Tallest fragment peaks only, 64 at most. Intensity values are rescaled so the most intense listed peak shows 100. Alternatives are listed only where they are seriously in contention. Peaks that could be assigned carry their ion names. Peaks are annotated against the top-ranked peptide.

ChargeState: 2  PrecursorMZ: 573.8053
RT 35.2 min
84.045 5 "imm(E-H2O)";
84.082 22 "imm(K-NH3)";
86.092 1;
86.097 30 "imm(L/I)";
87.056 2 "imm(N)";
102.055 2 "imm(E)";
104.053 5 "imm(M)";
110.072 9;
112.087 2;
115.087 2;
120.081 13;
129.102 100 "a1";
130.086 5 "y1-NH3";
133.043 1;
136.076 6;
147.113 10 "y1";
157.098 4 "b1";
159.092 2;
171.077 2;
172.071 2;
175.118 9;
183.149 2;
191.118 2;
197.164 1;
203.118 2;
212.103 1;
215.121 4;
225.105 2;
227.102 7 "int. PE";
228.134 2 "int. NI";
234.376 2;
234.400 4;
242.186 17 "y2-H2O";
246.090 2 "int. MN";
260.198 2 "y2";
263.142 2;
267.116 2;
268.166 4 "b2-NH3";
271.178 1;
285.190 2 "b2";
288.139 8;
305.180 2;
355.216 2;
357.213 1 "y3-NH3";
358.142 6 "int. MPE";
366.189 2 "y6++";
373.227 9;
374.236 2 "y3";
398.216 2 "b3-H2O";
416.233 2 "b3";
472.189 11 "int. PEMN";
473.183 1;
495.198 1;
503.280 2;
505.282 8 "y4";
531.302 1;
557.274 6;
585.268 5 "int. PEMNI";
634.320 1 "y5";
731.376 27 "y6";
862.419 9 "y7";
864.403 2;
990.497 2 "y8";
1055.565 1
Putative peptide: [Carbamyl]-LKMPEMNIK
Reliability: almost certain, 99%
PTMs: carbamylation on the N-terminus
Calculated mass: 1145.5937 Da
Intensity explained: 73%
Bonds covered: 8 of 8
Organism: Homo sapiens

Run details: Sampled organism(s): Homo sapiens. Conditions of this sample: material: lung tissue; clinical group: lung squamous cell carcinoma tumor; method: label-free LC-MS/MS, Q Exactive, basic reversed-phase fractionation; fraction: bRPLC fraction 12. Digestion protease: trypsin. Note that fragmentation was by HCD.